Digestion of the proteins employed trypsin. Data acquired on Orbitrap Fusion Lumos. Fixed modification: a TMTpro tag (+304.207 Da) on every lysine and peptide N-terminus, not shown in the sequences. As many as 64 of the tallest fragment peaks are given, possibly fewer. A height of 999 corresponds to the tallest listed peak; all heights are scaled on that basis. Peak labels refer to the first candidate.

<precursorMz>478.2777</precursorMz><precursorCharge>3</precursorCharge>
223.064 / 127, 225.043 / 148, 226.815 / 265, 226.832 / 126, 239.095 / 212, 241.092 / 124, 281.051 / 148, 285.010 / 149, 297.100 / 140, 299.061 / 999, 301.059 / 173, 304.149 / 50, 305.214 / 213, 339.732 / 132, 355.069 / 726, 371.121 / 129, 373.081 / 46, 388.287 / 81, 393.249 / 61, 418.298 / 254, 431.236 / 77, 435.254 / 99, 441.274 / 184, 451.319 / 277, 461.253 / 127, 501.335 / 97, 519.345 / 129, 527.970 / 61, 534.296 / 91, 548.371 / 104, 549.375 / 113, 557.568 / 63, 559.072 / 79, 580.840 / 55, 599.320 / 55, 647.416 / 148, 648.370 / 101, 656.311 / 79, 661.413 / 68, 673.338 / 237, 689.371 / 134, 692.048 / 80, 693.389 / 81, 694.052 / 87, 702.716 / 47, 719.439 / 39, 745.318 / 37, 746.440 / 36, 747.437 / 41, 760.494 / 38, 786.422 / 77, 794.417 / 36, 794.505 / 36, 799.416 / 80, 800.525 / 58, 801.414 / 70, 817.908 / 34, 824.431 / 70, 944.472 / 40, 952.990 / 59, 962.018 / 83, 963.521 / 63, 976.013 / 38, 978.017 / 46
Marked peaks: 305.21 = intact tag, 418.30 = b1, 431.24 = y3, 501.34 = b2-H2O, 519.35 = b2, 656.31 = y5-NH3, 673.34 = y5, 760.49 = b4, 786.42 = y6
Best match: LTQLNQQQR - 0.90
Mods: only the fixed ones
Explained intensity: 15%
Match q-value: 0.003
Precursor neutral mass: 1431.811 Da